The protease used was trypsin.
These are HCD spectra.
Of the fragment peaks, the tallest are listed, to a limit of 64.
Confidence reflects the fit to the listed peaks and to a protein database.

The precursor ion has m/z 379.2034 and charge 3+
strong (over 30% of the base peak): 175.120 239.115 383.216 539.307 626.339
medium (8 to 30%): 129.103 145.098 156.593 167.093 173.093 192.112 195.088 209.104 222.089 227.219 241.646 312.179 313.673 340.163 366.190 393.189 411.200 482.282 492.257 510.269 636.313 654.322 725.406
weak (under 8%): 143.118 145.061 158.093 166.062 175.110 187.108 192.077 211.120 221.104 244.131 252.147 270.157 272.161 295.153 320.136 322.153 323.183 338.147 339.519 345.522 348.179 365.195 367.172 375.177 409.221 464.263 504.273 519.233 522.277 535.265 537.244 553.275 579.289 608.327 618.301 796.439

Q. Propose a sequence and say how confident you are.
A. {"THTAVSGVAHR": "99%"}

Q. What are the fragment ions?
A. 383.22: y3 | 626.34: y6 | 239.12: b2 | 175.12: y1 | 539.31: y5 | 312.18: y2 | 411.20: b4 | 393.19: b4-H2O | 192.11: y3++ | 340.16: b3 | 636.31: b7-H2O | 145.10: int TA-CO | 482.28: y4 | 156.59: y2++ | 173.09: int TA | 510.27: b5 | 725.41: y7 | 313.67: y6++ | 654.32: b7 | 209.10: int AH | 241.65: y4++ | 492.26: b5-H2O | 366.19: y3-NH3 | 270.16: y5++ | 295.15: y2-NH3 | 211.12: a2 | 322.15: b3-H2O | 608.33: y6-H2O | 579.29: b6-H2O | 158.09: y1-NH3 | 145.06: int SG | 244.13: int VSG | 409.22: int HTAV | 796.44: y8 | 365.20: int GVAH | 187.11: int VS | 522.28: y5-NH3 | 345.52: y10+++ | 272.16: int TAV | 221.10: b2-H2O